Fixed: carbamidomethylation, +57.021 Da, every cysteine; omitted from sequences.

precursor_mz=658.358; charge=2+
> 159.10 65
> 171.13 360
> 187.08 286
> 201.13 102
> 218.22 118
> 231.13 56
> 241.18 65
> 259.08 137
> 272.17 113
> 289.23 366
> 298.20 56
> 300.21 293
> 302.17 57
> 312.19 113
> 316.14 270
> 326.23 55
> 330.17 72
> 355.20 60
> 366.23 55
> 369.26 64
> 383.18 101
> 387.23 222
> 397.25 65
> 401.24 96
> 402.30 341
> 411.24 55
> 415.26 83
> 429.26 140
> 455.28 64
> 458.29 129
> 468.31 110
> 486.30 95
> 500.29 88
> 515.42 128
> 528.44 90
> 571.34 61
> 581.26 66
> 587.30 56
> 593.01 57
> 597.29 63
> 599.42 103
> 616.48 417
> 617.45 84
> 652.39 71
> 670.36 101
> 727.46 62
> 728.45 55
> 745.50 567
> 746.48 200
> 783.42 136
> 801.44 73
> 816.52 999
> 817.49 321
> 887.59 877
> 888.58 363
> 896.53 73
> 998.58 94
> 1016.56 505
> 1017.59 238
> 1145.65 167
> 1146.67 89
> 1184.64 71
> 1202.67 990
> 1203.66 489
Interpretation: IGEEAAETIIAAK
Estimated confidence: 99%
Modified residues: none
Formula: C57H98N14O21
Calculated mass: 1314.7031 Da
Matched intensity: 77%
Backbone bonds with an ion: 11 of 12
Precursor neutral mass: 1314.701 Da
Residues the ladder does not order: A12-K13
Fragment ions: 171.13 (b_2); 201.13 (y_2-NH3); 218.22 (y_2); 272.17 (a_3 or y_3-NH3); 289.23 (y_3); 300.21 (b_3); 401.24 (a_4); 402.30 (y_4); 411.24 (b_4-H2O); 429.26 (b_4); 500.29 (b_5); 515.42 (y_5); 571.34 (b_6); 593.01 (y_12-H2O^2); 599.42 (y_6-NH3); 616.48 (y_6); 617.45 (y_6+i); 727.46 (y_7-H2O); 745.50 (y_7); 746.48 (y_7+i); 783.42 (b_8-H2O); 801.44 (b_8); 816.52 (y_8); 817.49 (y_8+i); 887.59 (y_9); 888.58 (y_9+i); 896.53 (b_9-H2O); 998.58 (y_10-H2O); 1016.56 (y_10); 1017.59 (y_10+i); 1145.65 (y_11); 1146.67 (y_11+i); 1184.64 (y_12-H2O); 1202.67 (y_12); 1203.66 (y_12+i)

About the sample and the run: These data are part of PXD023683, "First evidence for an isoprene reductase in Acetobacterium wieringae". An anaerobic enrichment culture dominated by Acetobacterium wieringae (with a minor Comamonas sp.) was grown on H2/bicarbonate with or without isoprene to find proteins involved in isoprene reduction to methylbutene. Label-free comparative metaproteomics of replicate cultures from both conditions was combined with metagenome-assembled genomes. Sample details: organism: enrichment culture (Acetobacterium wieringae and Comamonas sp.); material: cells; medium: H2/bicarbonate minimal medium; treatment: isoprene; time: 10 days. The peptides result from digestion with trypsin. MS/MS on Orbitrap Fusion Lumos, fragmentation by HCD. Fragment m/z values are accurate only to about 0.5.